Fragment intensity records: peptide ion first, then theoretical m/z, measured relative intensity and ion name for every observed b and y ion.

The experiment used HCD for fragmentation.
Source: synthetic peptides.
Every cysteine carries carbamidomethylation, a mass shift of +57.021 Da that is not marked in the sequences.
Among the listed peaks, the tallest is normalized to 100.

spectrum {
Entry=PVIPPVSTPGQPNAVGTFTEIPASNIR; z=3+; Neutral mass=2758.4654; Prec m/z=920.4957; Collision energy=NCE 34
(175.119,12) <y_1>
(197.128,36) <b_2>
(288.203,2) <y_2>
(310.213,20) <b_3>
(329.188,3) <y_6++>
(402.246,2) <y_3>
(407.265,5) <b_4>
(489.278,4) <y_4>
(560.315,4) <y_5>
(603.386,10) <b_6>
(657.368,100) <y_6>
(690.419,7) <b_7>
(770.452,32) <y_7>
(791.466,19) <b_8>
(843.944,2) <y_16++>
(899.495,22) <y_8>
(945.540,2) <b_10>
(1000.542,39) <y_9>
(1073.599,40) <b_11>
(1128.585,2) <y_22++>
(1147.611,20) <y_10>
(1248.658,9) <y_11>
(1284.695,1) <b_13>
(1305.680,51) <y_12>
(1355.732,4) <b_14>
(1404.748,10) <y_13>
(1454.800,4) <b_15>
(1475.785,2) <y_14>
(1589.828,1) <y_15>
(1686.881,2) <y_16>
}

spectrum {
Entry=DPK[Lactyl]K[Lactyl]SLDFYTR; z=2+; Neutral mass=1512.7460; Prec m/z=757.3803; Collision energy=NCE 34
(175.119,11) <y_1>
(213.087,4) <b_2>
(276.167,7) <y_2>
(351.166,2) <y_5++>
(413.203,54) <b_3>
(439.230,8) <y_3>
(551.282,1) <y_8++>
(586.298,37) <y_4>
(613.319,9) <b_4>
(651.340,4) <y_9++>
(670.324,1) <b_10++>
(699.867,15) <y_10++>
(701.325,17) <y_5>
(813.435,2) <b_6>
(814.409,19) <y_6>
(901.441,100) <y_7>
(928.462,1) <b_7>
(1101.557,75) <y_8>
(1301.674,18) <y_9>
}

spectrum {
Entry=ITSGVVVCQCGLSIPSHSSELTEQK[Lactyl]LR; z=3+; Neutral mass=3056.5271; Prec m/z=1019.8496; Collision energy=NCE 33
(175.119,19) <y_1>
(215.139,10) <b_2>
(288.203,4) <y_2>
(359.193,6) <b_4>
(458.261,12) <b_5>
(557.329,7) <b_6>
(700.362,7) <y_11++>
(792.405,25) <y_13++>
(846.468,10) <y_6>
(848.947,6) <y_14++>
(892.463,11) <y_15++>
(959.552,4) <y_7>
(1175.627,12) <y_9>
(1262.659,27) <y_10>
(1583.802,100) <y_13>
(1783.918,11) <y_15>
}

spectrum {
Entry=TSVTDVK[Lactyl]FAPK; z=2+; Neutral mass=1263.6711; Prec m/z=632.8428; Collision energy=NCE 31
(147.113,53) <y_1>
(189.087,56) <b_2>
(244.166,53) <y_2>
(288.155,15) <b_3>
(315.203,32) <y_3>
(389.203,20) <b_4>
(462.271,16) <y_4>
(504.230,3) <b_5>
(559.790,3) <b_10++>
(603.298,10) <b_6>
(662.387,31) <y_5>
(761.456,21) <y_6>
(876.483,53) <y_7>
(977.530,100) <y_8>
(1076.599,24) <y_9>
(1163.631,2) <y_10>
}

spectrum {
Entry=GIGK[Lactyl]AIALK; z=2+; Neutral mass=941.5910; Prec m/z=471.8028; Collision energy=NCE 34
(147.113,29) <y_1>
(171.113,27) <b_2>
(228.134,5) <b_3>
(260.197,21) <y_2>
(331.234,32) <y_3>
(358.239,3) <y_6++>
(386.750,3) <y_7++>
(443.292,2) <y_8++>
(444.318,18) <y_4>
(499.287,3) <b_5>
(515.355,44) <y_5>
(715.471,7) <y_6>
(772.493,100) <y_7>
}

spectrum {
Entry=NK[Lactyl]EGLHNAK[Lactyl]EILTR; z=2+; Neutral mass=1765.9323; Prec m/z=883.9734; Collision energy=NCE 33
(175.119,49) <y_1>
(276.167,18) <y_2>
(315.166,100) <b_2>
(389.251,27) <y_3>
(444.209,37) <b_3>
(501.230,37) <b_4>
(502.335,26) <y_4>
(577.320,31) <y_9++>
(631.377,28) <y_5>
(662.373,14) <y_11++>
(751.373,20) <b_6>
(826.952,11) <y_13++>
(831.493,31) <y_6>
(865.416,13) <b_7>
(902.531,36) <y_7>
(1016.573,72) <y_8>
(1153.632,85) <y_9>
(1266.716,12) <y_10>
(1323.738,41) <y_11>
(1452.781,21) <y_12>
}

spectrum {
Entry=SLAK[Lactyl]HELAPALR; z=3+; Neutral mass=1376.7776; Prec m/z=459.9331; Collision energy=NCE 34
(175.119,52) <y_1>
(201.123,27) <b_2>
(228.650,26) <y_4++>
(272.160,11) <b_3>
(288.203,9) <y_2>
(359.240,19) <y_3>
(369.693,3) <b_6++>
(453.761,44) <y_8++>
(456.293,100) <y_4>
(472.277,1) <b_4>
(527.330,43) <y_5>
(553.819,11) <y_9++>
(589.338,15) <y_10++>
(609.336,6) <b_5>
(640.414,56) <y_6>
(645.880,3) <y_11++>
(738.378,14) <b_6>
(769.457,63) <y_7>
(851.462,6) <b_7>
(906.516,47) <y_8>
}

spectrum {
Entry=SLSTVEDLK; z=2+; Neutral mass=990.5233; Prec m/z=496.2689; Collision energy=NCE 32
(147.113,51) <y_1>
(201.123,100) <b_2>
(260.197,5) <y_2>
(288.155,8) <b_3>
(302.171,7) <y_5++>
(375.224,3) <y_3>
(389.203,3) <b_4>
(452.753,4) <y_8++>
(504.266,5) <y_4>
(603.335,4) <y_5>
(704.383,3) <y_6>
(791.415,15) <y_7>
}

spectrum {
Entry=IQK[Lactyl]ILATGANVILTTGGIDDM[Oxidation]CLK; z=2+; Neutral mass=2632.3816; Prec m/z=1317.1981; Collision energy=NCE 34
(147.113,9) <y_1>
(242.150,13) <b_2>
(442.266,100) <b_3>
(555.350,27) <b_4>
(668.434,6) <b_5>
(739.471,6) <b_6>
(1024.444,9) <y_9>
}

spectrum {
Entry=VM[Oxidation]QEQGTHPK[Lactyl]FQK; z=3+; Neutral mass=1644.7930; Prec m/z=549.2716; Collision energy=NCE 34
(147.113,19) <y_1>
(247.111,30) <b_2>
(275.171,8) <y_2>
(360.208,13) <y_5++>
(375.170,4) <b_3>
(422.240,21) <y_3>
(428.737,8) <y_6++>
(479.261,2) <y_7++>
(504.212,2) <b_4>
(507.772,11) <y_8++>
(571.801,9) <y_9++>
(622.356,10) <y_4>
(636.323,13) <y_10++>
(700.352,24) <y_11++>
(719.409,100) <y_5>
(773.870,10) <y_12++>
(856.468,11) <y_6>
(957.515,4) <y_7>
(1014.537,18) <y_8>
(1142.595,7) <y_9>
(1271.638,6) <y_10>
}

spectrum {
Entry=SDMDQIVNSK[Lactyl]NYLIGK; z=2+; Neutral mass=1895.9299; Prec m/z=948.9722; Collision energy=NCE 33
(147.113,16) <y_1>
(203.066,25) <b_2>
(204.134,100) <y_2>
(317.218,48) <y_3>
(334.107,17) <b_3>
(430.302,36) <y_4>
(449.134,44) <b_4>
(577.192,41) <b_5>
(593.366,22) <y_5>
(690.276,30) <b_6>
(707.409,27) <y_6>
(789.345,10) <b_7>
(903.388,2) <b_8>
(905.456,4) <y_15++>
(907.525,13) <y_7>
(990.420,2) <b_9>
(994.557,28) <y_8>
(1108.600,61) <y_9>
(1207.668,76) <y_10>
(1320.752,20) <y_11>
(1448.811,2) <y_12>
(1467.642,2) <b_12>
(1563.838,2) <y_13>
}

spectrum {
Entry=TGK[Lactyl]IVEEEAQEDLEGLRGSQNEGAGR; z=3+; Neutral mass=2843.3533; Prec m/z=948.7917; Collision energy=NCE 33
(175.119,18) <y_1>
(359.193,100) <b_3>
(360.199,19) <y_4>
(472.277,12) <b_4>
(601.305,8) <y_12++>
(722.369,28) <y_14++>
(779.882,10) <y_15++>
(875.397,7) <y_9>
(908.433,9) <y_17++>
(943.951,27) <y_18++>
(1008.472,17) <y_19++>
(1072.994,25) <y_20++>
(1137.515,49) <y_21++>
(1178.567,8) <b_21++>
(1187.049,88) <y_22++>
(1243.591,42) <y_23++>
}